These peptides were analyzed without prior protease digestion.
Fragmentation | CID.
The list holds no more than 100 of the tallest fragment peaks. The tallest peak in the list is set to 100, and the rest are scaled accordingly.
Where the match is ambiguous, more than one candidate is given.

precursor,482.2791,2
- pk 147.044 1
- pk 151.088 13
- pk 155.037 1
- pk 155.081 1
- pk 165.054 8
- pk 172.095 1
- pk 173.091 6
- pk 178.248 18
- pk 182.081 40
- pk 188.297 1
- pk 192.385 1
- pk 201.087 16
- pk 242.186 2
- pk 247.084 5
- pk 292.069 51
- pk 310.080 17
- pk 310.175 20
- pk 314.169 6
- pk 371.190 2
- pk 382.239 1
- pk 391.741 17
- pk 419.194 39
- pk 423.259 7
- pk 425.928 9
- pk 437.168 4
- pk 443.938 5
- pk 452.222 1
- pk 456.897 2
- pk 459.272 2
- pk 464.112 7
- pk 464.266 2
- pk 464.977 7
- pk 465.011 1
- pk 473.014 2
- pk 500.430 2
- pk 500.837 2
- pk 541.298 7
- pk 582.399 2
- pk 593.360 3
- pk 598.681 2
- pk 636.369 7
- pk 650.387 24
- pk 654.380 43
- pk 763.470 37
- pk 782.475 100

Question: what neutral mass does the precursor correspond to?
Neutral mass = 2 × (m/z − 1.00728) = 962.544 Da.

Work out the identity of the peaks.
182.081  y1
310.175  y2
423.259  y3
593.360  y5
650.387  y6
763.470  y7
382.239  y7++
201.087  b2
314.169  b3
371.190  b4
541.298  b6
654.380  b7
782.475  b8
391.741  b8++
636.369  b7-H2O
173.091  a2
242.186  LK internal

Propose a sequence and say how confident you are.
AELGGLLKY - probable

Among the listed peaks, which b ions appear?
b2, b3, b4, b6, b7 and b8.

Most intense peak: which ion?
m/z 782.475 is labelled b8, which refers to the first 8 residues (AELGGLLK), charge 1+.

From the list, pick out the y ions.
y1, y2, y3, y5, y6 and y7.